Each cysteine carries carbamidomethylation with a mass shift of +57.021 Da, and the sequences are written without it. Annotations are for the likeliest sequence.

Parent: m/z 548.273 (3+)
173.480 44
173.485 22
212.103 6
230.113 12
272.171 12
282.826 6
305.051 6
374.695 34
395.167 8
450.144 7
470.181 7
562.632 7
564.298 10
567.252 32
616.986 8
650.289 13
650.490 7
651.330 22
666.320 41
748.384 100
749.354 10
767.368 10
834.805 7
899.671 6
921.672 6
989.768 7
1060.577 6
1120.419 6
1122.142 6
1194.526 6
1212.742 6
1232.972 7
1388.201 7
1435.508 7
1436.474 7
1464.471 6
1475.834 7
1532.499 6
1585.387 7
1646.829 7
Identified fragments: 564.298: y6, 651.330: y7 +S, 748.384: y8 +P, 374.695: y8++, 395.167: b4, 567.252: b6 +TA, 666.320: b7 +V, 767.368: b8 +T, 749.354: b8-H2O, 212.103: int(TQ-H2O), 230.113: int(TQ)
Peptide: AAHDTAVTQPSTSSAAK
ID confidence: high, 90%
Theoretical neutral mass: 1641.7958 Da; Explained intensity: 53%; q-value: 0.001; Observed mass: 1641.797 Da; Peptide ends: one end was not made by the enzyme

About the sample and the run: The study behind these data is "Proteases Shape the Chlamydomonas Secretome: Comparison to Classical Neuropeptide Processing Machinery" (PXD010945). Species: Chlamydomonas reinhardtii. Sample details: material: soluble secretome of mating gametes; extract: SDS-PAGE gel slice, tryptic digest. Proteins were subjected to digestion with trypsin. The measurements used Orbitrap Fusion as the mass spectrometer and HCD for fragmentation.